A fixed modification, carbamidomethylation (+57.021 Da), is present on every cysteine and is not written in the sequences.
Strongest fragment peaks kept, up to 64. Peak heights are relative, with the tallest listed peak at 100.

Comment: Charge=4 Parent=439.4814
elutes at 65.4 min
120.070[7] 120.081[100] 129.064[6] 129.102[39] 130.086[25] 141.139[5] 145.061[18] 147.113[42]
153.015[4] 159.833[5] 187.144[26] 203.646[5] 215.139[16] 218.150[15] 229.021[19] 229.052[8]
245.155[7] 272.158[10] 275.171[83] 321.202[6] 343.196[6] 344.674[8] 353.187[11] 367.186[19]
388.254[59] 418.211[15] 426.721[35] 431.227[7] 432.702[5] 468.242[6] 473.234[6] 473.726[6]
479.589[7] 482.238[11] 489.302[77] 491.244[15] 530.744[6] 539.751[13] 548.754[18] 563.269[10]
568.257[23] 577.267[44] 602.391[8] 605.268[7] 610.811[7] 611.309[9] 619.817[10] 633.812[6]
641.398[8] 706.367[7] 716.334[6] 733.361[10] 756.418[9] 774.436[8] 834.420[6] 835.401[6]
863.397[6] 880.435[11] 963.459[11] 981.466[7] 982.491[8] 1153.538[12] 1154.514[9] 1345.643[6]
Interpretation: KDREGFFTN[+0.9840]GLTLGAK
Probability: 99%
Alternative assignments: nothing close
Modifications: deamidation on N9
Calculated monoisotopic mass: 1753.8999 Da
Mass error: -1.9 ppm
Explained intensity: 74%
Backbone bonds with an ion: 10 of 15
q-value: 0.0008
Source protein: Profilin-2 (PFN2, P35080)
Order not shown by the fragments: K1-F6
Interpreted peaks: immonium F at 120.081, y3 at 275.171, y5 at 489.302, y4 at 388.254, b10^2+ at 577.267, y1 at 147.113, y1-18 at 129.102, internal LT-28 at 187.144, y1-17 at 130.086, b10-18^2+ at 568.257, b6^2+ at 367.186, b9^2+ at 548.754, internal LT at 215.139, b8^2+ at 491.244, y2 at 218.150, b9-18^2+ at 539.751, b10 at 1153.538, b7 at 880.435, b8-18^2+ at 482.238, b8-18 at 963.459, internal GLT at 272.158, b6 at 733.361, y8-18 at 756.418, y6 at 602.391, y8 at 774.436, y7-18 at 641.398, b8 at 981.466, y5^2+ at 245.155, b7-17 at 863.397, b6-17 at 716.334, internal TLGA at 343.196, b11^2+ at 633.812, internal GA at 129.064, y7-18^2+ at 321.202

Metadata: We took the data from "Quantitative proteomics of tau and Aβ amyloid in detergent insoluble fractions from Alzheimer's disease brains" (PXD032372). Origin (species): Homo sapiens. Recorded for this sample: material: frontal cortex; clinical group: Alzheimer's disease. The digesting enzyme was Lys-N. The spectra come from Orbitrap Eclipse, and fragmentation was by HCD.